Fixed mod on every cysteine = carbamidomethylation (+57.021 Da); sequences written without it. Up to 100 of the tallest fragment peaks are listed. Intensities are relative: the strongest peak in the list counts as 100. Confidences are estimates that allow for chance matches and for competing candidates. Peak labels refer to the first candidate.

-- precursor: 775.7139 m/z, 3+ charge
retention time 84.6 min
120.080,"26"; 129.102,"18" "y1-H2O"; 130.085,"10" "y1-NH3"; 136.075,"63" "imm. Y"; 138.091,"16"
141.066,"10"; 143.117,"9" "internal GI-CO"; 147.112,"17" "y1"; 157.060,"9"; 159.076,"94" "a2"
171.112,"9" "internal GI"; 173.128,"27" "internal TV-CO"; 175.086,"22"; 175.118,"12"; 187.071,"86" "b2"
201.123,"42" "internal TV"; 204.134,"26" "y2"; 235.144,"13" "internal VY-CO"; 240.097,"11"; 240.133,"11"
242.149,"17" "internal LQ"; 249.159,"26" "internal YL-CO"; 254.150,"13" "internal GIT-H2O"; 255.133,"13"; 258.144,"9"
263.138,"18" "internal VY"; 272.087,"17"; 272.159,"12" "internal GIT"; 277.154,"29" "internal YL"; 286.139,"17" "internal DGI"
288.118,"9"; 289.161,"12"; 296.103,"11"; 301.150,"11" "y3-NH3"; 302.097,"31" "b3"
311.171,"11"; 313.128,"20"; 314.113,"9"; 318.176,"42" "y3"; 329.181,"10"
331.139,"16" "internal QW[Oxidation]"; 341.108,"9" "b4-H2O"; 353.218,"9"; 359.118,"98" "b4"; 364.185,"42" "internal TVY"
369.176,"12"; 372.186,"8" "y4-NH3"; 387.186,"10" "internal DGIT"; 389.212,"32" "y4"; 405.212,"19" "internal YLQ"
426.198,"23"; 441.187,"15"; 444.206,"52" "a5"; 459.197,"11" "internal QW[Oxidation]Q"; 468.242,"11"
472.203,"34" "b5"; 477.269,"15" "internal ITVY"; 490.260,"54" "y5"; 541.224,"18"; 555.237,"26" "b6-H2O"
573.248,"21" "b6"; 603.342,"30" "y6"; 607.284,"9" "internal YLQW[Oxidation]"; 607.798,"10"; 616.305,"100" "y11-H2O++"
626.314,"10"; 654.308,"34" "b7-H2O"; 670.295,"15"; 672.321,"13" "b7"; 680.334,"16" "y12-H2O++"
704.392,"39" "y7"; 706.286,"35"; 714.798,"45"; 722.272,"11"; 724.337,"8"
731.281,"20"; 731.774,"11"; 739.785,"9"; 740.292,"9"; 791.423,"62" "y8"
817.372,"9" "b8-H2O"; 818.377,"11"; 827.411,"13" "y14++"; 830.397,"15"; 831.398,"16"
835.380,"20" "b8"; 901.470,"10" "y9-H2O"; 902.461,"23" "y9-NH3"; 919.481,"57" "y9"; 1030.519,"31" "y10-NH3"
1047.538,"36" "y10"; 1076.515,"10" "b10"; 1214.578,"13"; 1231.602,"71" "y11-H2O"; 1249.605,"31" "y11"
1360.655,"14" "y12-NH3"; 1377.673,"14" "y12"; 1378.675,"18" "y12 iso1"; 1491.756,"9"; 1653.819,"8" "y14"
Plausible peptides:
* DADGITVYLQW[Oxidation]QQSTLTANGK (good)
Precursor error: -3.7 ppm; Cleavages seen: 19 of 20; Source protein: Uncharacterized protein (NVIE_016740, A0A060HS03); Protein's organism: Nitrososphaera viennensis; Precursor neutral mass: 2324.120 Da; Order not shown by the fragments: D1-A2

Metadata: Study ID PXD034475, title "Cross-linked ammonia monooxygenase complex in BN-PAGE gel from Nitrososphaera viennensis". This sample is of Nitrososphaera viennensis EN76 origin. Recorded for this sample: strain: EN76; material: membrane protein complex (ammonia monooxygenase band); treatment: DSSO cross-linking; medium: freshwater medium with ammonium chloride and pyruvate, continuous culture; extract: DDM membrane extract, BN-PAGE band 7. Digestion was done with trypsin. Spectra were acquired by HCD fragmentation; the instrument was Q Exactive HF.